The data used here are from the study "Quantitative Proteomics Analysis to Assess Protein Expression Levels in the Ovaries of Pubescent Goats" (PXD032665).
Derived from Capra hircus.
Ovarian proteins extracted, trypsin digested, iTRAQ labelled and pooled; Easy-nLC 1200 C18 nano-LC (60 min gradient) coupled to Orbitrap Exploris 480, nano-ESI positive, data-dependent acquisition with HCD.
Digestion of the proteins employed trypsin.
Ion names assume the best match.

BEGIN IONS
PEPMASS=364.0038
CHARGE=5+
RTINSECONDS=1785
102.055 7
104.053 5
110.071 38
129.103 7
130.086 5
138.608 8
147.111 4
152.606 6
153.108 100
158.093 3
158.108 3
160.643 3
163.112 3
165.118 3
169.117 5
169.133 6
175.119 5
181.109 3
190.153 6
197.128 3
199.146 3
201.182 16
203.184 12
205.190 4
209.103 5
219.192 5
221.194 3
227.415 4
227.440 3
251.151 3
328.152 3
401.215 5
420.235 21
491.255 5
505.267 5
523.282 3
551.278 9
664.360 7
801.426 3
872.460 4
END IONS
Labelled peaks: b1 (420.24) | b2 (551.28) | b3 (664.36) | b4 (801.43) | b4²⁺ (401.22) | b5 (872.46) | b6²⁺ (505.27) | a2 (523.28) | E immonium (102.06) | M immonium (104.05) | H immonium (110.07)
Rank 1: [+304.2054]-DMLHAHLENK[+304.2054]
Reliability: confident, 98%
Molecular formula: C65[13C]14H130N22[15N]2O22S; Monoisotopic mass: 1814.9923 Da; Mass error: -5.3 ppm; Share of listed intensity explained: 30%; Bonds covered: 6 of 9; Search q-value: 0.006; From protein: NIF3-like protein 1 (NIF3L1, A0A8C2NPC0); Protein positions: 352-361; Species: Capra hircus; Order taken from the database: L7-K10